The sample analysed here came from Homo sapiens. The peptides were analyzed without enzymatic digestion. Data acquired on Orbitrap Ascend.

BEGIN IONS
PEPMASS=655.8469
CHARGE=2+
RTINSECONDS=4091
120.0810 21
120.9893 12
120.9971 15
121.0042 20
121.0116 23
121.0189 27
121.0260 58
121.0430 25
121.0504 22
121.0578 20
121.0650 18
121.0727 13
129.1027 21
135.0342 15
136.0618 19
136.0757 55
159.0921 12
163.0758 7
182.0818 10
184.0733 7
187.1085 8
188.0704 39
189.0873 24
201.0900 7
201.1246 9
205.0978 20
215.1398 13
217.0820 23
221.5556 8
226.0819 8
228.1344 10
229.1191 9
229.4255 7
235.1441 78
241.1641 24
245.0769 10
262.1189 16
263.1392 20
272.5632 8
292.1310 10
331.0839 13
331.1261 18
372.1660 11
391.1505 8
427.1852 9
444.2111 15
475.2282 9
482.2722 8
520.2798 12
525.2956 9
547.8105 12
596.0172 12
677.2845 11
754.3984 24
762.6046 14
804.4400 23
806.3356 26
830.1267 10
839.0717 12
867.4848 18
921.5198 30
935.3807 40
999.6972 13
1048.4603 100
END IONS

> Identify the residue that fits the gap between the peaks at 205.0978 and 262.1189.
The interval measures 57.0211 and matches glycine (G), residue mass 57.0215.

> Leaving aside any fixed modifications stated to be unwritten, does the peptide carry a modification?
No, none.

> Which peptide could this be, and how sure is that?
SENLIKHVQGW
Confidence: confident

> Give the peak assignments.
921.52 b8, 189.09 a2, 754.40 y6, 804.44 b7-H2O, 217.08 b2, 205.10 y1, 331.13 b3, 867.48 y7, 262.12 y2, 444.21 b4, 547.81 y9(2+), 159.09 imm W, 372.17 y3-H2O, 525.30 b9(2+), 427.19 b4-NH3, 482.27 y8-NH3(2+)

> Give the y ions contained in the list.
y1, y2, y6, y7 and y9.